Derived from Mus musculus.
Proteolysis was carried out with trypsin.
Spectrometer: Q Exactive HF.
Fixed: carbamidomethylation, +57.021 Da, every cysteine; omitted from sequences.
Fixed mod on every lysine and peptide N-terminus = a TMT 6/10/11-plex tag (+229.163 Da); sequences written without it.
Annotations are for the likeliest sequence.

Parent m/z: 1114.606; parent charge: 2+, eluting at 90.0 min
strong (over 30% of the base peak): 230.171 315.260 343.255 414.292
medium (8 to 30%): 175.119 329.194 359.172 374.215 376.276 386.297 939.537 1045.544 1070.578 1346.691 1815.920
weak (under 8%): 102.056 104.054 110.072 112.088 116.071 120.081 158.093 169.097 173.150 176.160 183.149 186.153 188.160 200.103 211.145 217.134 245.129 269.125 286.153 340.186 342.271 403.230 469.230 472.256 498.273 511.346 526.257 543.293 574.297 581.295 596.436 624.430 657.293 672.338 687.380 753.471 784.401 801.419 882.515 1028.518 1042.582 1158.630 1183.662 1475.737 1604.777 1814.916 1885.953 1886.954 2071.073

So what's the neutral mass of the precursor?
Neutral mass: 2227.197 Da; formula: (m/z − 1.00728) × 2.

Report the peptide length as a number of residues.
Residues: 18.

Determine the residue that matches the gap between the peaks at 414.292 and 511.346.
Between the peaks lies a gap of 97.054, matching proline (P), for which the residue mass is 97.053.

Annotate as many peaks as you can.
- 175.119: y1 +R
- 374.215: y3 +AQ
- 574.297: y5 +AE
- 687.380: y6 +L
- 801.419: y7 +N
- 1045.544: y9 +PF
- 1158.630: y10 +L
- 1346.691: y12 +GM
- 1475.737: y13 +E
- 1604.777: y14 +E
- 1814.916: y16 +PL
- 1885.953: y17 +A
- 343.255: b1 +I
- 414.292: b2 +A
- 511.346: b3 +P
- 624.430: b4 +L
- 753.471: b5 +E
- 882.515: b6 +E
- 939.537: b7 +G
- 1070.578: b8 +M
- 1183.662: b9 +L
- 158.093: y1-NH3
- 286.153: y2-NH3
- 784.401: y7-NH3
- 1028.518: y9-NH3
- 315.260: a1
- 386.297: a2
- 596.436: a4
- 1042.582: a8
- 169.097: internal-AP
- 183.149: internal-PL-CO
- 200.103: internal-AQ
- 211.145: internal-PL
- 217.134: internal-PF-CO
- 245.129: internal-PF
- 340.186: internal-PLE
- 359.172: internal-PFN
- 469.230: internal-PLEE
- 472.256: internal-LPFN
- 543.293: internal-PFNLA
- 657.293: internal-PLEEGM
- 672.338: internal-PFNLAE
- 102.056: immonium E
- 104.054: immonium M
- 112.088: immonium R-NH3
- 120.081: immonium F
- 230.171: tag ion
- 1815.920: y16 M+1
- 1886.954: y17 M+1

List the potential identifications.
IAPLEEGMLPFNLAEAQR (prob. 0.99)

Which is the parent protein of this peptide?
Electrogenic aspartate/glutamate antiporter SLC25A13, mitochondrial (Slc25a13, Q9QXX4), residues 293 to 310.